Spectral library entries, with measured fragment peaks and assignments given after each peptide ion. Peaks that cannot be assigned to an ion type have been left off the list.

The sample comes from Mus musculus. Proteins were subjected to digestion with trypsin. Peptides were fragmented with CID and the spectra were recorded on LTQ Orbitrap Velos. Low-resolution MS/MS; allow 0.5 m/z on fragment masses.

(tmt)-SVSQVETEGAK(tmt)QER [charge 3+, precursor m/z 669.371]
459.28  68 (y10+++ or y6++)
574.42  86 (y8++)
631.31  37 (b4+)
663.43  75 (precursor-H2O+++)
730.46  23 (b5+)
788.05  30 (b11++)
795.95  56 (y12++)
845.45  30 (y13++)
852.13  23 (b12++)
859.47  62 (b6+)
916.48  100 (b13++)
1089.48  24 (b8+)
Certainty: 99%

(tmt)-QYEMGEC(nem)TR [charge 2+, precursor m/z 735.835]
276.21  4 (y2+)
330.26  14 (a1+)
358.19  27 (b1+)
493.29  5 (a2+)
504.22  38 (y3+)
521.34  18 (b2+)
622.35  13 (a3+)
650.34  80 (b3+)
651.40  12 (b3+ isotope)
673.24  7 (y5-NH3+)
690.31  19 (y5+)
691.27  4 (y5+ isotope)
727.11  42 (precursor-H2O++)
753.42  4 (a4+)
781.33  31 (b4+)
782.51  4 (b4+ isotope)
821.33  76 (y6+)
822.32  11 (y6+ isotope)
838.33  25 (b5+)
932.36  5 (y7-H2O+)
939.45  17 (a6+)
950.33  28 (y7+)
951.33  4 (y7+ isotope)
967.40  100 (b6+)
968.35  13 (b6+ isotope)
1113.39  79 (y8+)
1114.35  15 (y8+ isotope)
1195.47  24 (b7+)
1268.54  4 (a8+)
1278.47  4 (b8-H2O+)
1296.47  19 (b8+)
1297.53  4 (b8+ isotope)
Certainty: 99%

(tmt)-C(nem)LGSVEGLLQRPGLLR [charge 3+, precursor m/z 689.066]
458.31  14 (y4+ or b1+)
555.36  41 (y5+)
561.87  100 (y10++)
628.36  9 (b3+)
677.91  49 (b10++)
683.19  19 (precursor-H2O+++)
715.34  15 (b4+)
747.97  18 (y14++)
755.99  41 (b11++)
804.62  26 (y15++ or b12++)
814.37  15 (b5+)
822.48  23 (y7-NH3+)
889.52  45 (b14++)
943.40  47 (b6+)
946.04  97 (b15++)
1000.47  35 (b7+)
1113.54  19 (b8+)
Certainty: 99%

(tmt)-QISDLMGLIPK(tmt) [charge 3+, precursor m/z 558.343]
376.27  6 (y1+)
377.21  1 (y1+ isotope)
473.31  43 (y2+)
474.29  4 (y2+ isotope)
487.93  5 (b7++)
501.31  3 (y7++)
530.35  10 (a3+)
540.22  16 (b3-H2O+)
544.45  30 (b8++)
549.38  3 (y8-H2O++)
586.57  4 (y3+)
601.02  100 (b9++)
974.43  3 (b7+)
1087.56  4 (b8+)
Certainty: 99%